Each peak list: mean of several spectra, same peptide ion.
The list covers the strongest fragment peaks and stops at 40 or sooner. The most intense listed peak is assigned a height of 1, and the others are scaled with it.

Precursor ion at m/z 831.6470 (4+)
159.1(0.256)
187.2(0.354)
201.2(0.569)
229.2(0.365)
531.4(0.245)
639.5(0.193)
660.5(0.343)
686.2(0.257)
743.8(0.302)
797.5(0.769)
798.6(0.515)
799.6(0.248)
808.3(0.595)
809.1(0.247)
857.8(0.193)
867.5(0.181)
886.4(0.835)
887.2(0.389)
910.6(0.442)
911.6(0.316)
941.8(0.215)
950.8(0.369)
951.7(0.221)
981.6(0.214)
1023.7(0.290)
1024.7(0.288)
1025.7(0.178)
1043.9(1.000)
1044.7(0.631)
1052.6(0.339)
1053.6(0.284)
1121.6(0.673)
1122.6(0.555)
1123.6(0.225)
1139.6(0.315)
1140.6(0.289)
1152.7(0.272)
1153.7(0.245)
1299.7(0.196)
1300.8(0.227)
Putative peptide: DLVSSHLDGGASVGEEGVEDAFELLHEINER (0.99)
PTMs: none | Molecular formula: C141H219N39O54 | Bond coverage: 17 of 30 | Residues whose order the peaks leave open: D1-L2, V3-D8, G14-E15, G17-V18, E19-D20, I28-R31
Assigned peaks: y4+ = 531.4 | y5+ +E = 660.5 | y6+ +H = 797.5 | y7+ +L = 910.6 | y8+ +L = 1023.7 | y9+ +E = 1152.7 | y10+ +F = 1299.7 | y11++ +A = 686.2 | y13++ +ED = 808.3 | y15++ +GV = 886.4 | y16++ +E = 950.8 | y18++ +GE = 1043.9 | b2+ +DL = 229.2 | b8+ = 867.5 | b10+ +GG = 981.6 | b11+ +A = 1052.6 | b12+ +S = 1139.6 | b12-H2O+ = 1121.6 | a2+ = 201.2 | b6+ or b14-H2O++ = 639.5 | y14++ or y24+++ = 857.8 | y26+++ or y16-H2O++ = 941.8 | y6+ 13C = 798.6 | y7+ 13C = 911.6 | b11+ 13C = 1053.6 | b12-H2O+ 13C = 1122.6 | y9+ 13C = 1153.7

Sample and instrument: Taxon: Zea mays. Fragmented using HCD. The fragment scans are low resolution (about ±0.5 m/z).